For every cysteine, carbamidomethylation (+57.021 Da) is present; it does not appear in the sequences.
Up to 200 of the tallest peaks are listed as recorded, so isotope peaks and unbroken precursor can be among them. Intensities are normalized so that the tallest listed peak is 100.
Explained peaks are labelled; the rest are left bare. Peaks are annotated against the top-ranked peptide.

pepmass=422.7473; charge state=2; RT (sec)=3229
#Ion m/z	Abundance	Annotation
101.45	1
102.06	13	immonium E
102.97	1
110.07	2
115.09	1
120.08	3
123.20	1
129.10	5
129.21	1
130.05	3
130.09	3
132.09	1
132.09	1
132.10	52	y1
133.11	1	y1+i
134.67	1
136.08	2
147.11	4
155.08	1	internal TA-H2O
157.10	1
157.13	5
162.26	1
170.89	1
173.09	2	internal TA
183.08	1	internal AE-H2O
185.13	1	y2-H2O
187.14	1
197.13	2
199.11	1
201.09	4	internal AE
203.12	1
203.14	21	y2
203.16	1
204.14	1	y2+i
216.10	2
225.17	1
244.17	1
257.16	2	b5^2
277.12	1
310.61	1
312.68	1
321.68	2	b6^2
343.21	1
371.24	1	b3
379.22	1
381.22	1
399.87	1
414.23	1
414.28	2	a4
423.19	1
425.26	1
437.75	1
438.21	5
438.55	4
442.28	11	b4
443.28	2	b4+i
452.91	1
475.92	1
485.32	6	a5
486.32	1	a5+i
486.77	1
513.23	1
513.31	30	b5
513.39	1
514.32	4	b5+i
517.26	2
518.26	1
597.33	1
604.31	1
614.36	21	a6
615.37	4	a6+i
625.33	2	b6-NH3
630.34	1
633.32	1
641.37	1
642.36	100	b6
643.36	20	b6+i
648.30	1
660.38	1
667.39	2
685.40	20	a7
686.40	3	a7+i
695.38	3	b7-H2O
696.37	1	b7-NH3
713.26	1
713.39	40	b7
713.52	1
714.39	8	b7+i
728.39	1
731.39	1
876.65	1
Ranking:
* RITAAEAL [0.95]
Modifications: none; Backbone bonds with an ion: 5 of 7; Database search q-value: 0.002; Observed mass: 843.480 Da; Termini: one end was not made by the enzyme; Residues whose order the peaks leave open: R1-T3

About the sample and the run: Sample: Homo sapiens. Sample conditions: material: brain; extract: sarkosyl-insoluble fraction; method: label-free LC-MS/MS, Q Exactive Plus. Enzyme used for proteolysis: trypsin. The data were collected using HCD fragmentation.